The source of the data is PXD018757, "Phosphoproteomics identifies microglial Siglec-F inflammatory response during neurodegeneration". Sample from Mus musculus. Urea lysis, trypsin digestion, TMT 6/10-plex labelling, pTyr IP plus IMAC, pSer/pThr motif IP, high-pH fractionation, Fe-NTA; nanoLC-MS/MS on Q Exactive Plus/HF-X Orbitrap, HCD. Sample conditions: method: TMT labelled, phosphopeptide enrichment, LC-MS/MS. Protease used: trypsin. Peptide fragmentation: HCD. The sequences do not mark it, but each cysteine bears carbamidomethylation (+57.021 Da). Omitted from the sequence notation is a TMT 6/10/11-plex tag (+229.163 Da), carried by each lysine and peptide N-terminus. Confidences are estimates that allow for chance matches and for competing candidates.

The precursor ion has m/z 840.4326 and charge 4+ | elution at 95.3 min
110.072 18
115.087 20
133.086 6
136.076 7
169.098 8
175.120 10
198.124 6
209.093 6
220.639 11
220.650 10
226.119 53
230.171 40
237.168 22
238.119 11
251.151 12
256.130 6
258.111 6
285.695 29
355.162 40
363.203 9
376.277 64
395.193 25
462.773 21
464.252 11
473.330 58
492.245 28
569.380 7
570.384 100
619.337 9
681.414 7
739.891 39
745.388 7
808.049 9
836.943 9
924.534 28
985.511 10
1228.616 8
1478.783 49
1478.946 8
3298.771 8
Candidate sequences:
  RTALQQDRFWSDMSNGMQLM[+15.9949]FPPK [25%]
  RTALQQDRFWSDMSNGM[+15.9949]QLMFPPK [15%]
  RTALQQDRFWSDM[+15.9949]SNGMQLMFPPK [15%]
Measured neutral mass: 3357.701 Da
Peak labels (top candidate):
230.171  tag ion
237.168  y2++
285.695  y3++
376.277  y1
473.330  y2
570.384  y3